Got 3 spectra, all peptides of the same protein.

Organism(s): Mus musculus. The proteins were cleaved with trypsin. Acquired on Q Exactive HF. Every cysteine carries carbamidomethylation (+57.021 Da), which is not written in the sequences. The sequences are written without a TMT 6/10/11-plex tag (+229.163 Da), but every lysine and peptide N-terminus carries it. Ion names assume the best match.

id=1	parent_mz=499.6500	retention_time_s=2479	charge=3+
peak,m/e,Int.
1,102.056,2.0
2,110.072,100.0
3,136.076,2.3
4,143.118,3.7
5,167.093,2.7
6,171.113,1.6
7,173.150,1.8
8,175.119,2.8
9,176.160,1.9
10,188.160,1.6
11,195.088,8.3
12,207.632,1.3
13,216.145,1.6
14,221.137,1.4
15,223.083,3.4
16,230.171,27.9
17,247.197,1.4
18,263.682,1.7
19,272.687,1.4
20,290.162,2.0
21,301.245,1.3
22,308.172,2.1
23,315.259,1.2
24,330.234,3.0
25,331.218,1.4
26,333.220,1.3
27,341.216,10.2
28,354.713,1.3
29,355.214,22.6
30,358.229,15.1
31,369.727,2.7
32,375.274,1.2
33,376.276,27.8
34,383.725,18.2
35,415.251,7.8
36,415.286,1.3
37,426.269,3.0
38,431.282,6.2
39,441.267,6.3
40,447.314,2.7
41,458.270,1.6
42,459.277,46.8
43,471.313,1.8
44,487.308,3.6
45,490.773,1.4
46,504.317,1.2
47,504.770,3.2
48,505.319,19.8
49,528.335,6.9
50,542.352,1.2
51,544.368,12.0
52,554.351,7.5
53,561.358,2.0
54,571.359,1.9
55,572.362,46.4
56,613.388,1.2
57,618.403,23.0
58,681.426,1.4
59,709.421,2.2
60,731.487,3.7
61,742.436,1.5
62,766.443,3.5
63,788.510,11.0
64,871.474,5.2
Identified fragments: 376.276 is y1+; 505.319 is y2+; 618.403 is y3+; 731.487 is y4+; 788.510 is y5+; 358.229 is b1+; 459.277 is b2+; 572.362 is b3+; 709.421 is b4+; 355.214 is b4++; 766.443 is b5+; 383.725 is b5++; 487.308 is y2-H2O+; 441.267 is b2-H2O+; 554.351 is b3-H2O+; 330.234 is a1+; 431.282 is a2+; 544.368 is a3+; 681.426 is a4+; 143.118 is internal-GI-CO; 167.093 is internal-HG-CO; 171.113 is internal-GI; 195.088 is internal-HG; 308.172 is internal-IHG; 102.056 is imm. E; 110.072 is imm. H; 230.171 is intact tag
Possible peptides: {"QTIHGILEK": "good, 90%"}

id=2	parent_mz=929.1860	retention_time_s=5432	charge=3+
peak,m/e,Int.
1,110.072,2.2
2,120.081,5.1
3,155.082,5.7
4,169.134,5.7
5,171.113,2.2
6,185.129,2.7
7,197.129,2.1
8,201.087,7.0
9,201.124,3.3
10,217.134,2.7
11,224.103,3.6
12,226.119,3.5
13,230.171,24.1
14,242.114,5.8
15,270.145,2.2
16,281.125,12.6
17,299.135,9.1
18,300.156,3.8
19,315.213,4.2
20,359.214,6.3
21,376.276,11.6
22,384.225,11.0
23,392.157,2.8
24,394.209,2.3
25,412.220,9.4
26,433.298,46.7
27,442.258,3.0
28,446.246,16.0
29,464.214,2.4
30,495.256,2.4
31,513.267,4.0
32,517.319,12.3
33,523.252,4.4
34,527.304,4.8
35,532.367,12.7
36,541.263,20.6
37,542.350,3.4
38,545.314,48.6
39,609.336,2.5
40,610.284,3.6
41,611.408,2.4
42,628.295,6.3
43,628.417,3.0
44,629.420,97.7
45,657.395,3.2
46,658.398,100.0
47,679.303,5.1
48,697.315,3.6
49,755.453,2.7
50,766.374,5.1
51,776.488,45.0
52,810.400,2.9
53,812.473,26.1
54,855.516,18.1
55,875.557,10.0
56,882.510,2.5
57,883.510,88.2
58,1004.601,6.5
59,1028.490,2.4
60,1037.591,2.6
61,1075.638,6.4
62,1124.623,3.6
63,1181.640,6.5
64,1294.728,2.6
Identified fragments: 376.276 is y1+; 433.298 is y2+; 532.367 is y3+; 629.420 is y4+; 315.213 is y4++; 776.488 is y5+; 875.557 is y6+; 1004.601 is y7+; 1075.638 is y8+; 359.214 is b1+; 446.246 is b2+; 545.314 is b3+; 658.398 is b4+; 755.453 is b5+; 812.473 is b6+; 883.510 is b7+; 1037.591 is b9+; 1124.623 is b10+; 1181.640 is b11+; 1294.728 is b12+; 611.408 is y4-H2O+; 527.304 is b3-H2O+; 517.319 is a3+; 855.516 is a7+; 155.082 is internal-PG; 169.134 is internal-PV-CO; 171.113 is internal-GL; 185.129 is internal-LA; 197.129 is internal-PV; 201.087 is internal-AE; 201.124 is internal-SL; 224.103 is internal-PGS-H2O; 226.119 is internal-PGA; 242.114 is internal-PGS; 299.135 is internal-PGSG; 300.156 is internal-GLE; 412.220 is internal-PGSGL; 541.263 is internal-PGSGLE; 120.081 is imm. F; 230.171 is intact tag
Possible peptides: {"ESVLPGAPGSGLESSLAEVFPVGK": "firm, 99%"}

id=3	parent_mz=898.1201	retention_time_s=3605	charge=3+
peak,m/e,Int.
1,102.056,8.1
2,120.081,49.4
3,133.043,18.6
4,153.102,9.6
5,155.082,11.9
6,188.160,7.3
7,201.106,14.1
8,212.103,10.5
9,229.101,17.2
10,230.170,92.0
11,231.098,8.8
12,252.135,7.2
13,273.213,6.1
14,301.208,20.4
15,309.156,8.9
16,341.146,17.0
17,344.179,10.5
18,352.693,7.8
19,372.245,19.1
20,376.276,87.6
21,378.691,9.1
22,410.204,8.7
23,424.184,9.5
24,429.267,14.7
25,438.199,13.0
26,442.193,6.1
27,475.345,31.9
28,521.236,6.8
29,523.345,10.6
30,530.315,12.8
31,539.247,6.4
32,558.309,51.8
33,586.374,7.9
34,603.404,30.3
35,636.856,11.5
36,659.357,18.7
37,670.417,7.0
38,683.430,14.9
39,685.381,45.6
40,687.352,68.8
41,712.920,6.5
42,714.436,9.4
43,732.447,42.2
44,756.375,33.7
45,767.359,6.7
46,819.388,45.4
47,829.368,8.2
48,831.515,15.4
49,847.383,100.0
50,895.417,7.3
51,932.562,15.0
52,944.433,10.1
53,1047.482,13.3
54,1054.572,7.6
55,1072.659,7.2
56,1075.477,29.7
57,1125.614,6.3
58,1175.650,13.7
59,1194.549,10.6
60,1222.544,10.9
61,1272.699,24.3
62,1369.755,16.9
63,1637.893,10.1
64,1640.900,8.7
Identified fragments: 376.276 is y1+; 475.345 is y2+; 603.404 is y3+; 732.447 is y4+; 831.515 is y5+; 932.562 is y6+; 1175.650 is y9+; 1272.699 is y10+; 636.856 is y10++; 1369.755 is y11+; 685.381 is y11++; 301.208 is b1+; 372.245 is b2+; 429.267 is b3+; 558.309 is b4+; 687.352 is b5+; 847.383 is b6+; 944.433 is b7+; 1075.477 is b8+; 1222.544 is b9+; 586.374 is y3-NH3+; 714.436 is y4-H2O+; 829.368 is b6-H2O+; 273.213 is a1+; 530.315 is a4+; 659.357 is a5+; 819.388 is a6+; 1047.482 is a8+; 1194.549 is a9+; 155.082 is internal-PG; 201.106 is internal-PM-CO; 212.103 is internal-PGG; 229.101 is internal-PM; 231.098 is internal-ET; 252.135 is internal-PPG; 309.156 is internal-PPGG; 341.146 is internal-PGGE; 438.199 is internal-PPGGE; 442.193 is internal-PGGET; 539.247 is internal-PPGGET; 102.056 is imm. E; 120.081 is imm. F; 133.043 is imm. C(cam); 230.170 is intact tag
Possible peptides: {"AAGEECPMFTPPGGETVEQVK": "firm, 99%"}

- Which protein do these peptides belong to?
  Fructose-2,6-bisphosphatase TIGAR (Tigar, Q8BZA9).

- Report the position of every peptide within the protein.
  QTIHGILEK (64-72), AAGEECPMFTPPGGETVEQVK (109-129), ESVLPGAPGSGLESSLAEVFPVGK (151-174).

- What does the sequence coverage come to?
  54 out of 269 residues (20%).